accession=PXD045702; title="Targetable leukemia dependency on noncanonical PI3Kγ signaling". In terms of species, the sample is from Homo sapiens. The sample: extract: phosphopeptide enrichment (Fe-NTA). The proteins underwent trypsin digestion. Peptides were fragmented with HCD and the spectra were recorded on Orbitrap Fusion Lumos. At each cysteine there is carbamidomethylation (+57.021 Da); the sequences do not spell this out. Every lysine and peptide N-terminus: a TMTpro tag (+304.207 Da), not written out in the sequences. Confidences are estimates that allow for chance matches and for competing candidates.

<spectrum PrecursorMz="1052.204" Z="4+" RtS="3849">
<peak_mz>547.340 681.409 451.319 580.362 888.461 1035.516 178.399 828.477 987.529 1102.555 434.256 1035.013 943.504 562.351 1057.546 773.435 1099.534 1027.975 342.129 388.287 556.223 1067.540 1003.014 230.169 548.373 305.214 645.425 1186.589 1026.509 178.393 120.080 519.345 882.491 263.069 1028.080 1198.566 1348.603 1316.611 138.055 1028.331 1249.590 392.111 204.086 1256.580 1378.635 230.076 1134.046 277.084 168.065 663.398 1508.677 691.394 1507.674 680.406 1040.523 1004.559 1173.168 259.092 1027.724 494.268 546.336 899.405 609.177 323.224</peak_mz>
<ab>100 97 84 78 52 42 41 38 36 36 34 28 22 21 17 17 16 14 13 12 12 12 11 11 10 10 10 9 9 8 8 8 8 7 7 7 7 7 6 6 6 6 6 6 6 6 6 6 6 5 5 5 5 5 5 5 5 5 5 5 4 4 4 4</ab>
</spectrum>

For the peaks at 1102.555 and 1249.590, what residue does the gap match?
The residue matching the gap of 147.035 is methionine (M) with oxidation, residue mass 147.035.

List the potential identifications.
EIPEDVDM[Oxidation]EEEKES[Phospho]EDS[Phospho]DEENDFTEK [99%]

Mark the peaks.
120.080 → imm F
230.076 → internal ND
259.092 → internal EE
263.069 → internal DM[Oxidation]
277.084 → internal M[Oxidation]E
305.214 → whole tag
342.129 → internal PED
392.111 → internal DM[Oxidation]E
434.256 → b1
451.319 → y1
519.345 → a2
547.340 → b2
556.223 → internal PEDVD
562.351 → y2-18
580.362 → y2
663.398 → y3-18
681.409 → y3
691.394 → internal EEK
773.435 → b4
828.477 → y4
888.461 → b5
943.504 → y5
987.529 → b6
1026.509 → b12-17(2+)
1035.013 → b12(2+)
1035.516 → b12(2+) iso1
1040.523 → y6-17
1057.546 → y6
1099.534 → b13(2+)
1102.555 → b7
1134.046 → b14-98(2+)
1186.589 → y7
1198.566 → b15-98(2+)
1249.590 → b8
1378.635 → b9
1507.674 → b10
1508.677 → b10 iso1

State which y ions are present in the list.
y1, y2, y3, y4, y5, y6 and y7.

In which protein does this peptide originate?
WD repeat-containing protein 75 (WDR75, Q8IWA0), residues 766 to 791.

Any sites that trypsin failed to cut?
Total missed: 1 (after K12).

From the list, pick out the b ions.
b1, b2, b4, b5, b6, b7, b8, b9, b10, b12 and b13.